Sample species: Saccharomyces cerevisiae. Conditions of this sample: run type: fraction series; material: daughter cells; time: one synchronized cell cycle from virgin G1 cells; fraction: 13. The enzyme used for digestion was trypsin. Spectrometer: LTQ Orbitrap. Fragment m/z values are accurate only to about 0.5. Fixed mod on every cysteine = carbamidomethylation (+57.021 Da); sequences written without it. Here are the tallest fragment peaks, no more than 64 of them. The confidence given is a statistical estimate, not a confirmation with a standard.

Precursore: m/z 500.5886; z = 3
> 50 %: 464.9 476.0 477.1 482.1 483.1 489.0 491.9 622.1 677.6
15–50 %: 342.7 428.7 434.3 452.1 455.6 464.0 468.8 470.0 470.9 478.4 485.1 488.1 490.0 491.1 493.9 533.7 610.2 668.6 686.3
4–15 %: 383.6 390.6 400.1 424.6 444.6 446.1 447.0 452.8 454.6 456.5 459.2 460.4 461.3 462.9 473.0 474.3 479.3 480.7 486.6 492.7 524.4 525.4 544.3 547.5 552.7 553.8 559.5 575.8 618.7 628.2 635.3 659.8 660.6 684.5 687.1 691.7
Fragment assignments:
434.3 → y4
684.5 → y6 +HL
342.7 → y6²⁺
489.0 → y8²⁺ +YE
622.1 → y10²⁺ +HE
686.3 → y11²⁺ +E
533.7 → b8²⁺
677.6 → b11²⁺ +TSV
618.7 → b10-H2O²⁺
Proposed sequence: KEHEYEHLTSVK
Certainty: 99%
Modified residues: none | Mass error: +1.6 ppm | Matched intensity: 22% | Precursor neutral mass: 1498.744 Da | Order taken from the database: H3-E4, Y5-E6, H7-L8, T9-V11